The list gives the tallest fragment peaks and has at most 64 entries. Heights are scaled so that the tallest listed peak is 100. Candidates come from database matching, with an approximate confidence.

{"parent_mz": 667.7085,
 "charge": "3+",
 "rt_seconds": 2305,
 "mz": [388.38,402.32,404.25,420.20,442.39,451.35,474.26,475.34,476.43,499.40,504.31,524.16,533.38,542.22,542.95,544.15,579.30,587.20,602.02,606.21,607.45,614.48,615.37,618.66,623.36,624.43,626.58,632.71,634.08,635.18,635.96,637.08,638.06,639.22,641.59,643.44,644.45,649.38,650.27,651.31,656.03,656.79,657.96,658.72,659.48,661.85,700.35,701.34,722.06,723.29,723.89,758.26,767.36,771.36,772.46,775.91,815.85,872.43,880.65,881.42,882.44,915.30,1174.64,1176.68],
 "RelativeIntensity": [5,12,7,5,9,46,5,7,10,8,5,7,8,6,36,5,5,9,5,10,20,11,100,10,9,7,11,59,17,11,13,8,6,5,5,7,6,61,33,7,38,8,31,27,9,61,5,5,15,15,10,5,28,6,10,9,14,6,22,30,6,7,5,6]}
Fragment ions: 451.35: y1 +K[TMTpro], 442.39: y2++ +K[TMTpro], 499.40: y3++ +N, 542.95: y4++ +S, 607.45: y5++ +E, 657.96: y6++ +T, 722.06: y7++ +Q, 772.46: y8++ +T, 815.85: y9++ +S, 880.65: y10++ +E, 775.91: b11++, 542.22: b5-NH3, 771.36: b7-NH3, 767.36: b11-NH3++ or b11-H2O++, 661.85: prec-H2O+++
Rank 1: QLESTQTESNK[TMTpro]K[TMTpro] - very high
Modified residues: a TMTpro tag on K11 and a TMTpro tag on K12; Precursor error: +0.1 ppm; Intensity explained: 32%; Backbone bonds with an ion: 10 of 11; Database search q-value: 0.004; Protein's organism: Homo sapiens; Precursor neutral mass: 2000.104 Da; Residues whose order the peaks leave open: Q1-L2

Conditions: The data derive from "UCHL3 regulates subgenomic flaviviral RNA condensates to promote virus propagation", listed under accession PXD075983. The specimen is from Homo sapiens. Recorded for this sample: strain: HEK293; material: streptavidin pulldown of cell lysate; extract: biotinylated proteins (BASU proximity labelling, streptavidin enrichment); mixed conditions: ZIKV sfRNA-BoxB or control RNA motif, Zika virus or mock infection. Proteins were proteolysed with trypsin. These are CID spectra acquired on Q Exactive HF. Fragment m/z values are accurate only to about 0.5.